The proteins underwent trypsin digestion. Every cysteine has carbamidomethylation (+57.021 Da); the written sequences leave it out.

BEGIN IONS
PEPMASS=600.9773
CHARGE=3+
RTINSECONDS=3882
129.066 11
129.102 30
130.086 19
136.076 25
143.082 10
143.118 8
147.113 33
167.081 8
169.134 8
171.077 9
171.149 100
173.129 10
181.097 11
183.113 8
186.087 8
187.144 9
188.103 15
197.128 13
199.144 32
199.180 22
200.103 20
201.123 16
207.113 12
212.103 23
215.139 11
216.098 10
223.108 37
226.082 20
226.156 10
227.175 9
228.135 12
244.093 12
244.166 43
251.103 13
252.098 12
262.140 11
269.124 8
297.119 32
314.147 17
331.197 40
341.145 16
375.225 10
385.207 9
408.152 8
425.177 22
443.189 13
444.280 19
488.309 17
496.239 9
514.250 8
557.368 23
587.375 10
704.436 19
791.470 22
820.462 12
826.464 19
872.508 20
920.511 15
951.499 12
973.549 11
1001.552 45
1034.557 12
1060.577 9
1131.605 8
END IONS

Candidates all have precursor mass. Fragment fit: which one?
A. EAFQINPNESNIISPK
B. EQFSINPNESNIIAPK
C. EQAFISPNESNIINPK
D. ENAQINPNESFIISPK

The answer is ENAQINPNESFIISPK, option D. Matches (b and y ions) = 5 for A, 2 for B, 2 for C and 12 for D.

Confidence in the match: 0.99
Ions assigned: 147.113 = y1, 244.166 = y2, 331.197 = y3, 444.280 = y4, 557.368 = y5, 704.436 = y6, 791.470 = y7, 920.511 = y8, 1034.557 = y9, 1131.605 = y10, 244.093 = b2, 443.189 = b4, 129.102 = y1-18, 130.086 = y1-17, 226.156 = y2-18, 226.082 = b2-18, 297.119 = b3-18, 425.177 = b4-18, 216.098 = a2, 314.147 = int NAQ, 341.145 = int PNE